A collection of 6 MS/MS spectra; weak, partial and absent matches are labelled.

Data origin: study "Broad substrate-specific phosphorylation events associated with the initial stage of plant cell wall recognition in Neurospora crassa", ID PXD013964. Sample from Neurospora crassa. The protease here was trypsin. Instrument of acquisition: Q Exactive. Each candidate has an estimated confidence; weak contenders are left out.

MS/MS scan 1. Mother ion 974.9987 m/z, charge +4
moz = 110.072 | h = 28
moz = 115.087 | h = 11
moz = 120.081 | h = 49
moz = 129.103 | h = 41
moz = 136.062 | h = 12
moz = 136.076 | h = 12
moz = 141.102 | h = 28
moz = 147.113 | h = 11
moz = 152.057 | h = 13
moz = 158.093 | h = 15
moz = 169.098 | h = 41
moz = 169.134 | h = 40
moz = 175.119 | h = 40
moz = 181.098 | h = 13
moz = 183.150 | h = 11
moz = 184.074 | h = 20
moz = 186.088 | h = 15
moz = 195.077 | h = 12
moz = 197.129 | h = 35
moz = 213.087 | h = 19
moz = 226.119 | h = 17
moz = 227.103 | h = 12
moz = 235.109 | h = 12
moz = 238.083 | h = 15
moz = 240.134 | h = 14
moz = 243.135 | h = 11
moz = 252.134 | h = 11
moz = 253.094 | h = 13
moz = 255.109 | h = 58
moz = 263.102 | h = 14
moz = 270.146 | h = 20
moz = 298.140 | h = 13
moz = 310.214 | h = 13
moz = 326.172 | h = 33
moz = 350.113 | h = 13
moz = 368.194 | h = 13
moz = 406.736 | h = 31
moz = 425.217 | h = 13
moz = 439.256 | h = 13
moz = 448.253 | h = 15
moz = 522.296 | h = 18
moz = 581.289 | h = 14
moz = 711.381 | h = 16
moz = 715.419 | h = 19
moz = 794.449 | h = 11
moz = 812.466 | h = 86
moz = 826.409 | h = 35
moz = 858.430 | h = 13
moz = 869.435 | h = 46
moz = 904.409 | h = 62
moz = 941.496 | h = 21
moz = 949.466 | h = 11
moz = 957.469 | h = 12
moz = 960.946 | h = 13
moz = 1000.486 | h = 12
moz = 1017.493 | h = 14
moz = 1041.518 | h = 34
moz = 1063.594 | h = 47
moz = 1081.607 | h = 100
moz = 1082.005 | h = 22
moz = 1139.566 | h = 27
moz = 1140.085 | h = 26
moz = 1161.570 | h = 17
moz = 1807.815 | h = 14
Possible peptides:
* VDLFVHDPSEPAISHAPTPAPVIETIPAT(ph)PPASSVVR via the M+2 peak 0.90
Fragment annotation: imm H (110.072), imm F (120.081), y1-NH3 (158.093), y1 (175.119), int(APT-H2O) (252.134), int(APT) (270.146), int(EPA) (298.140), int(PVI) (310.214), int(PAT(ph)) (350.113), y8^2 (406.736), int(PVIE) (439.256), y9-H3PO4^2 (448.253), y11^2 (581.289), b6 (711.381), y7 (715.419), y8-H2O (794.449), y8 (812.466), b7 (826.409), b16^2 (858.430), b18^2 (957.469), b20^2 (1041.518), y11-H3PO4 (1063.594), b22^2 (1139.566), y11 (1161.570)

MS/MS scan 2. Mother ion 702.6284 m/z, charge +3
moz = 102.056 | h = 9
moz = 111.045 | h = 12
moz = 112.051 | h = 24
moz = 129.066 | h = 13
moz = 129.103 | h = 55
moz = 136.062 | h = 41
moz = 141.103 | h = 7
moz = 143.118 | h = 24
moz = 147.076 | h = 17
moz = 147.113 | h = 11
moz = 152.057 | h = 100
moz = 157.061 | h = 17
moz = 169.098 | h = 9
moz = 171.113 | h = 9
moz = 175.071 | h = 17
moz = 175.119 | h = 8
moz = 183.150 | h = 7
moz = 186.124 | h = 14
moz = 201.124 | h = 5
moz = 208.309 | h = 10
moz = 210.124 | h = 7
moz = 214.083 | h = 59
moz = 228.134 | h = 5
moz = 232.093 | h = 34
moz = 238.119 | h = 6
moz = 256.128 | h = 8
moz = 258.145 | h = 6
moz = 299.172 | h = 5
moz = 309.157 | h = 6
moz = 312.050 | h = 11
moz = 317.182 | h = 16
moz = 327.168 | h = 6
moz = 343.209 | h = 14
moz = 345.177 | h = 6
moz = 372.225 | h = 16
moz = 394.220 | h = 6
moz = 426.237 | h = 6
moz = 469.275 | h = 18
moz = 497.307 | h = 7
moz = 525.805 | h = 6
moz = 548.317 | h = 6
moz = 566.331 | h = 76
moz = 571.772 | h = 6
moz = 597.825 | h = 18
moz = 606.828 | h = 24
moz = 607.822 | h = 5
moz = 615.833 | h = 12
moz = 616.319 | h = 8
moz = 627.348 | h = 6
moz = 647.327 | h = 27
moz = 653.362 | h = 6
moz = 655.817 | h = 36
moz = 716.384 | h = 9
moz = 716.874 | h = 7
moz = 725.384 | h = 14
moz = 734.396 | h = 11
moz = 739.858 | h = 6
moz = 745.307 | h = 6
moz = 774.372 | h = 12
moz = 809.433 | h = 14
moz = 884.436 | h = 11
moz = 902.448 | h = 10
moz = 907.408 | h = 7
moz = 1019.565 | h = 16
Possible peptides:
* SSGLSS(ph)VPAS(ph)RPS(ph)SPPPGAK 0.50
* SSGLSS(ph)VPASRPS(ph)S(ph)PPPGAK 0.15
* SSGLSS(ph)VPAS(ph)RPSS(ph)PPPGAK 0.10
* SSGLS(ph)SVPAS(ph)RPS(ph)SPPPGAK 0.10
Fragment annotation, taking the likeliest candidate: y1-H2O (129.103), a2 (147.076), y1 (147.113), b2-H2O (157.061), b2 (175.071), y2-NH3 (201.124), b3-H2O (214.083), b3 (232.093), y3-NH3 (258.145), a4 (317.182), b4-H2O (327.168), b4 (345.177), y4 (372.225), y5 (469.275), y6 (566.331), y11-H3PO4^2 (571.772), y7 (653.362), y13-H3PO4^2 (655.817)

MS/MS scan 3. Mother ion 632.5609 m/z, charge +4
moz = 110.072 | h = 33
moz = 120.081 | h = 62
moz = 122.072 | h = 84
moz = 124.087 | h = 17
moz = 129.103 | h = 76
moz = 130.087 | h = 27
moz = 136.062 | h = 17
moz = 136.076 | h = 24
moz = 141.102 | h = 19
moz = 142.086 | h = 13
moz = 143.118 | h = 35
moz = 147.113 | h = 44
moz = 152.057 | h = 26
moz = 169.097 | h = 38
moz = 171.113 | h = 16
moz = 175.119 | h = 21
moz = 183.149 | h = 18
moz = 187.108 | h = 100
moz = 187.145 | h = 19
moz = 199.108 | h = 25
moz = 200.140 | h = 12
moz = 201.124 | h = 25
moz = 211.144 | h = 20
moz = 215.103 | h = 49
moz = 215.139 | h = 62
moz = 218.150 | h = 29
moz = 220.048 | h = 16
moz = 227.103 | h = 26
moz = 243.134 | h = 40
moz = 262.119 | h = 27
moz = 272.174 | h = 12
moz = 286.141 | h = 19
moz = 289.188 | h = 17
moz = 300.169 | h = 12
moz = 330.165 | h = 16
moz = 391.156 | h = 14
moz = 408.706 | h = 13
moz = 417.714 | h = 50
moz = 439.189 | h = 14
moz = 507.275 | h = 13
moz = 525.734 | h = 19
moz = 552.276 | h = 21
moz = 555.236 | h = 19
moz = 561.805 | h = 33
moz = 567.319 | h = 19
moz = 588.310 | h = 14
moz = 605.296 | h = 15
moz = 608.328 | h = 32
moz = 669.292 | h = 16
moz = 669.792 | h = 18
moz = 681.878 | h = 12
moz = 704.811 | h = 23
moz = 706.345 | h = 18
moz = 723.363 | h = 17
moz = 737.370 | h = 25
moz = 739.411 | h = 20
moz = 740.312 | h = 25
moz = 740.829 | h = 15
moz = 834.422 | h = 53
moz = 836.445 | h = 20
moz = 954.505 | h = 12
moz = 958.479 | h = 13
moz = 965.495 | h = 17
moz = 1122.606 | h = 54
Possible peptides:
* LTDYKSS(ph)PHVEAAVIPETTSTAK via the M+2 peak 0.55
* LTDY(ph)KSSPHVEAAVIPETTSTAK via the M+2 peak 0.30
* LTDYKS(ph)SPHVEAAVIPETTSTAK via the M+2 peak 0.15
Fragment annotation, taking the likeliest candidate: imm H (110.072), y1-H2O (129.103), y1-NH3 (130.087), imm Y (136.076), y1 (147.113), a2 (187.145), y2-H2O (200.140), y2-NH3 (201.124), b2 (215.139), y2 (218.150), b3 (330.165), y8-H2O^2 (408.706), y8^2 (417.714), y5 (507.275), b9^2 (555.236), y6 (608.328), b11^2 (669.292), b11^2+i (669.792), b12^2 (704.811), y7 (737.370), y8 (834.422)

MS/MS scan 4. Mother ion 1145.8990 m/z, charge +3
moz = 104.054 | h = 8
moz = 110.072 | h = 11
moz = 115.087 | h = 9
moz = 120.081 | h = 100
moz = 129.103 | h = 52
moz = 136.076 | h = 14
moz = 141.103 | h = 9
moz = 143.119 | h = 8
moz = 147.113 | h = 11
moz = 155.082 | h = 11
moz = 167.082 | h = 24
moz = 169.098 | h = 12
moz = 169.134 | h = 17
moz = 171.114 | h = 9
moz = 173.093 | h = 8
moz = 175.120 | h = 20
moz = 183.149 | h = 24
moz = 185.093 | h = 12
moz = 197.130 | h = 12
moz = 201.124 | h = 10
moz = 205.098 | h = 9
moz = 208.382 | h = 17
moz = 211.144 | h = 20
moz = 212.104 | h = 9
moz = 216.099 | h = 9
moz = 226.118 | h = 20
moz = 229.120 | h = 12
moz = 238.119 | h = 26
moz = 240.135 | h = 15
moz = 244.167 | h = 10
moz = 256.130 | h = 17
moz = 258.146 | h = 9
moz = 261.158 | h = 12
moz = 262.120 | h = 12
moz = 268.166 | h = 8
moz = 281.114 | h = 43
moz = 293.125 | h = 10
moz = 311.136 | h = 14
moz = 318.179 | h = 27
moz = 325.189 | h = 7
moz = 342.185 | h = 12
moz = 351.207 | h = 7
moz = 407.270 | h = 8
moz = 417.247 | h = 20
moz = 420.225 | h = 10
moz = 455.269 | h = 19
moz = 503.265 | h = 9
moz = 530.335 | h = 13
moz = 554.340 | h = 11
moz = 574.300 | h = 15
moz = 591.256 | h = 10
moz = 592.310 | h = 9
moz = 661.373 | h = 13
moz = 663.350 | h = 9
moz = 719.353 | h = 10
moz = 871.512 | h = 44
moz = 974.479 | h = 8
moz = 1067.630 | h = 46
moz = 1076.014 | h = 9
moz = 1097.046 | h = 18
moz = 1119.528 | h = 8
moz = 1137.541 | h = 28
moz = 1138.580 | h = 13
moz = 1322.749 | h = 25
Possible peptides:
* VKESTSSPSAYPGSS(ph)PLAATNPSAPVPIMLVGNK via the M+1 peak 0.55
* VKESTSSPSAYPGSSPLAAT(ph)NPSAPVPIMLVGNK via the M+1 peak 0.15
* VKESTSSPSAYPGS(ph)SPLAATNPSAPVPIMLVGNK via the M+1 peak 0.10
* VKESTSSPSAYPGS(ph)SPLAATN(deam)PSAPVPIMLVGNK 0.05
Fragment annotation, taking the likeliest candidate: imm M (104.054), y1-H2O (129.103), imm Y (136.076), y1 (147.113), b2-NH3 (211.144), int(PSA-H2O) (238.119), int(PSA) (256.130), y2 (261.158), int(APV) (268.166), y3 (318.179), int(PIM) (342.185), y4 (417.247), int(PIML) (455.269), y5 (530.335), int(PIMLV) (554.340), y6 (661.373), b7 (719.353), y8 (871.512), b10 (974.479), y10 (1067.630), b11-H2O (1119.528), b11 (1137.541), y13 (1322.749)

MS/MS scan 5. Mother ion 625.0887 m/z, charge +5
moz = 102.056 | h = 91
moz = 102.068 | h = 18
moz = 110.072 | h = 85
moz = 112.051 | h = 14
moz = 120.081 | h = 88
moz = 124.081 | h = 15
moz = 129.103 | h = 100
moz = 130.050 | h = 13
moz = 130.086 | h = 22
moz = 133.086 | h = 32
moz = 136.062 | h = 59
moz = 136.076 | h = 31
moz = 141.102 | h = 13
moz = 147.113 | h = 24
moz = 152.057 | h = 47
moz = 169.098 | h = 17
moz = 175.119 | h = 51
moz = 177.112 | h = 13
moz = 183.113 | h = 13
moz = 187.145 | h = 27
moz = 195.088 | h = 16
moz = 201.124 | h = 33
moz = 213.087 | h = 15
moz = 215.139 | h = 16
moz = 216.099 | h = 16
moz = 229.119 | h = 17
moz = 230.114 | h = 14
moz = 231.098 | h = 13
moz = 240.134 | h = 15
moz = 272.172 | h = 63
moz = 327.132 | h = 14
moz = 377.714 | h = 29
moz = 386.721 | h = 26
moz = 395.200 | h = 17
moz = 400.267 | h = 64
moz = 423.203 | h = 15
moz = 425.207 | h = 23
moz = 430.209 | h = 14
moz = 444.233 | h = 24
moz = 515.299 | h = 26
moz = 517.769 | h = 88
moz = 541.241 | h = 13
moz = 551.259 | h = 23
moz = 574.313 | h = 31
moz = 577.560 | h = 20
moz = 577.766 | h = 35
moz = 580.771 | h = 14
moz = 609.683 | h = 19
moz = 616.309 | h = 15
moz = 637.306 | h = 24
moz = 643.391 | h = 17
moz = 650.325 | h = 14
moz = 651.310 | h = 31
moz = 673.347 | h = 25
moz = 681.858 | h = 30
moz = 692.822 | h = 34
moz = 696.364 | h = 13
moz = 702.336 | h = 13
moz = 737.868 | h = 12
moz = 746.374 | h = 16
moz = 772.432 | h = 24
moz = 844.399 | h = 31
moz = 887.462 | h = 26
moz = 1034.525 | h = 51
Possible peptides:
* IDGHQVGHPSGS(ph)FTEENTIFDEKDKPR via the M+1 peak 0.45
* IDGHQVGHPS(ph)GSFTEENTIFDEKDKPR via the M+1 peak 0.45
* IDGHQVGHPSGSFT(ph)EENTIFDEKDKPR via the M+1 peak 0.10
Fragment annotation, taking the likeliest candidate: imm E (102.056), imm H (110.072), imm F (120.081), y1 (175.119), int(TI-CO) (187.145), int(GH) (195.088), a2 (201.124), int(TE-H2O) (213.087), int(TI) (215.139), int(NT) (216.099), b2 (229.119), int(TE) (231.098), y2 (272.172), y6-H2O^2 (377.714), y6^2 (386.721), y3 (400.267), b4 (423.203), y7^2 (444.233), y4 (515.299), y8^2 (517.769), b5 (551.259), y9^2 (574.313), b12-H3PO4^2 (577.766), y5 (643.391), b6 (650.325), b13-H3PO4^2 (651.310), y11-NH3^2 (673.347), y11^2 (681.858), y12-NH3^2 (737.868), y12^2 (746.374), y6 (772.432), b8 (844.399), y7 (887.462), y8 (1034.525)

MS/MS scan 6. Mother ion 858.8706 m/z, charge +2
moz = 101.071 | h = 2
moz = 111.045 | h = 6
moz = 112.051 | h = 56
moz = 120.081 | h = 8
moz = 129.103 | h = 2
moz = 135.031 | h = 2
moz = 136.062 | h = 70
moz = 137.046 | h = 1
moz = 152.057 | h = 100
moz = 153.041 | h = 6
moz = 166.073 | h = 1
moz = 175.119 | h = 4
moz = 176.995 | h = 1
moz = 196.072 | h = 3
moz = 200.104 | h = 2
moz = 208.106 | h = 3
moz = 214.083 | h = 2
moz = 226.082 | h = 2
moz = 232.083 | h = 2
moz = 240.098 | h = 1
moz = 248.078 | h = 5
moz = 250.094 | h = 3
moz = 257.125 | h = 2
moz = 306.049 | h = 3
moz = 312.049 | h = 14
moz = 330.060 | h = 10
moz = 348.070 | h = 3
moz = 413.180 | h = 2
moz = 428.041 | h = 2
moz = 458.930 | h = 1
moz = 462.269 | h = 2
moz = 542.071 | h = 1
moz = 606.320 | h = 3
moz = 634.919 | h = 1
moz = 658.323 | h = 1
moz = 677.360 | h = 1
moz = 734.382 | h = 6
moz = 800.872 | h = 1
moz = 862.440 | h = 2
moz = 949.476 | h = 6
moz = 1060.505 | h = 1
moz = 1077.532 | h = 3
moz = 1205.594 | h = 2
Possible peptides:
* S(ph)SGAQQQSQGAGSSSLR via the M+1 peak 0.80
* SS(ph)GAQQQSQGAGSSSLR via the M+1 peak 0.10
Fragment annotation, taking the likeliest candidate: imm Q (101.071), y1 (175.119), b3-H3PO4 (214.083), b5-H3PO4 (413.180), y4 (462.269), y6 (606.320), y13-H2O^2 (658.323), y7 (677.360), y8 (734.382), y9 (862.440), y10 (949.476), y11-NH3 (1060.505), y11 (1077.532), y12 (1205.594)